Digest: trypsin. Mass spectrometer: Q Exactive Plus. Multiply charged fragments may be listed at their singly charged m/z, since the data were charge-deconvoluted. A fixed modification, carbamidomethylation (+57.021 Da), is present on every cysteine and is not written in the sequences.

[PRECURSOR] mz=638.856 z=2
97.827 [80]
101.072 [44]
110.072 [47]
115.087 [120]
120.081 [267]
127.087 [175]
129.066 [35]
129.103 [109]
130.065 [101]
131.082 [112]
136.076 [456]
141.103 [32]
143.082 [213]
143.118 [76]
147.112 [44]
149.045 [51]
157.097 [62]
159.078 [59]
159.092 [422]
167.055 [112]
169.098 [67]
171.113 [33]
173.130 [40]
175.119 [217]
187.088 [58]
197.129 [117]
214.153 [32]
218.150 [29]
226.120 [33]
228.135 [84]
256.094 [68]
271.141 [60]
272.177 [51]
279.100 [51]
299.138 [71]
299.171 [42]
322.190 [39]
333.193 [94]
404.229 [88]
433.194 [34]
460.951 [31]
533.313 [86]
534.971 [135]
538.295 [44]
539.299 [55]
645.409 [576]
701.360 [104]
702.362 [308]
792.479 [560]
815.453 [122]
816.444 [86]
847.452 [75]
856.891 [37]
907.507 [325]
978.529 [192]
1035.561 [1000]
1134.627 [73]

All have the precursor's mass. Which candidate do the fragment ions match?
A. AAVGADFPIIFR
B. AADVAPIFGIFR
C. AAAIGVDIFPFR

A, i.e. AAVGADFPIIFR. b and y ions matched: 10 for A, 4 for B and 4 for C.

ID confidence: 99%
Marked peaks: 101.072 (int. GA-CO), 115.087 (a(2)), 120.081 (immonium F), 129.066 (int. GA), 129.103 (int. VG-CO), 143.082 (b(2)), 143.118 (int. AV-CO), 157.097 (int. VG), 171.113 (int. AV), 175.119 (y(1)), 214.153 (a(3)), 228.135 (int. AVG), 299.171 (b(4)), 322.190 (y(2)), 645.409 (y(5)), 792.479 (y(6)), 907.507 (y(7)), 978.529 (y(8)), 1035.561 (y(9)), 1134.627 (y(10))